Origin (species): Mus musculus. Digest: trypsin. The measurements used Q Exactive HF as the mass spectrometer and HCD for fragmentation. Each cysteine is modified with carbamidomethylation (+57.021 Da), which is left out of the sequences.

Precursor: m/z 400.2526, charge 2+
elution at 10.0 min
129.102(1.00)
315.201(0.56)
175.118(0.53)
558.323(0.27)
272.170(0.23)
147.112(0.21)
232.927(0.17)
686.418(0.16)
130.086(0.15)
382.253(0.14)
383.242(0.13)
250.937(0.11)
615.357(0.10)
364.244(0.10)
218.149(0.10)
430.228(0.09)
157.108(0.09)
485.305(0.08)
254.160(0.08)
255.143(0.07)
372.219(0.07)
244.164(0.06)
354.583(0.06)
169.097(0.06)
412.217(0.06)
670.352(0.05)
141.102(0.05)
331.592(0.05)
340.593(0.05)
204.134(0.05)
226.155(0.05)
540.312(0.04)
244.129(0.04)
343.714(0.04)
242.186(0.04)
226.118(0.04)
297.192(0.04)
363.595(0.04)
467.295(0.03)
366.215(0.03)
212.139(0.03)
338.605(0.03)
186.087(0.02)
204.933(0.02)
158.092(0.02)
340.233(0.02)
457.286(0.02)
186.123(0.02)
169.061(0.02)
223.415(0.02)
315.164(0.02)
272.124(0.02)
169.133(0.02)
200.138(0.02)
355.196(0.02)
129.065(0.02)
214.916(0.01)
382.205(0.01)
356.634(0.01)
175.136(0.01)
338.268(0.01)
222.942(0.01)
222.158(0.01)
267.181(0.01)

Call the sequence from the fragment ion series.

A neutral mass of 798.491 Da follows from the precursor at m/z 400.2526 with charge 2+.

y ions in order from the C-terminus, measured from water plus a proton (19.018):
y1 147.112: +128.094 = K
y2 218.149: +71.037 = A
y3 315.201: +97.052 = P
y4 430.228: +115.027 = D
y5 558.323: +128.095 = K
y6 686.418: +128.095 = K
The gap from the last y ion to the whole peptide (MH+) is 113.08, which corresponds to L/I

b ions read from the N-terminal end; the starting point is a proton (1.007):
b2 242.186: +241.179 = a mass that would fit K + L/I
b4 485.305: +243.119 = a mass that would fit D + K, or G + W, or R + S
Difference between MH+ less water and the last b ion: 296.18 = a stretch that the mass alone does not identify

The match is IKKDPAK (calculated mass 798.496 Da). The masses do not tell L from I, so that choice is not read from the ladders.

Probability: 0.85
Lower-ranked matches: LKKDPAK, 0.10
Fragment ions, assuming the first: y(1) (147.112) | y(2) (218.149) | y(3) (315.201) | y(4) (430.228) | y(5) (558.323) | y(6) (686.418) | y(6)²⁺ (343.714) | b(2) (242.186) | b(4) (485.305) | y(1)-H2O (129.102) | y(1)-NH3 (130.086) | y(2)-H2O (200.138) | y(3)-H2O (297.192) | y(4)-H2O (412.217) | y(5)-H2O (540.312) | b(4)-H2O (467.295)